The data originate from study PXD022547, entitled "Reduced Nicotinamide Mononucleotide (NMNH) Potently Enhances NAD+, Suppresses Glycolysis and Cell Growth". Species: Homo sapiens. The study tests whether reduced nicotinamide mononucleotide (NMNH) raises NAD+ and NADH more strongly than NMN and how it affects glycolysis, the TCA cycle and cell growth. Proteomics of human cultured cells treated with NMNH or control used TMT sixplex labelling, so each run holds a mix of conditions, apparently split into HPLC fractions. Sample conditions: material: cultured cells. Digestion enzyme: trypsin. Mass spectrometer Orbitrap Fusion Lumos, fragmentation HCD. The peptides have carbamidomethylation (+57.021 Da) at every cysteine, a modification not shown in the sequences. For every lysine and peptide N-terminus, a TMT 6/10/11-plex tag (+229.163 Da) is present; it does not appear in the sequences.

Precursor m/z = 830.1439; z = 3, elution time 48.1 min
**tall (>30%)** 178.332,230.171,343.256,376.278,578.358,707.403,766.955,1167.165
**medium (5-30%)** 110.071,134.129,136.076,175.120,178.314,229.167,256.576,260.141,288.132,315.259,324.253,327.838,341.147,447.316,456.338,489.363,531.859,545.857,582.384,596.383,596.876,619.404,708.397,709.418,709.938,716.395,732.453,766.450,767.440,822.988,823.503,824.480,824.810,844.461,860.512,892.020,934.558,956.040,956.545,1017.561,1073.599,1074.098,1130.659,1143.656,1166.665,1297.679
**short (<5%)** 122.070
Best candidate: IIYKNTPENLHEMAK
Certainty: confident
Not ruled out: none in contention
Theoretical neutral mass: 2487.4128 Da | Precursor mass error: -1.2 ppm | Explained intensity: 59% | From protein: Endoribonuclease LACTB2 (LACTB2, Q53H82) | Residues: 244-258 | Protein's organism: Homo sapiens | Measured neutral mass: 2487.410 Da | Stretches of unproven order: K4-N5, P7-E8
Ions assigned: 376.278 is y1 | 447.316 is y2 | 578.358 is y3 | 707.403 is y4 | 844.461 is y5 | 1297.679 is y9 | 1073.599 is y14++ | 343.256 is b1 | 456.338 is b2 | 619.404 is b3 | 545.857 is b5++ | 596.383 is b6++ | 709.418 is b8++ | 766.450 is b9++ | 822.988 is b10++ | 956.040 is b12++ | 315.259 is a1 | 824.480 is p-NH3+++ | 341.147 is internal-PEN | 110.071 is Imm-H | 136.076 is Imm-Y | 230.171 is tag ion | 766.955 is b9++ 13C | 824.810 is p-NH3+++ 13C | 1074.098 is y14++ 13C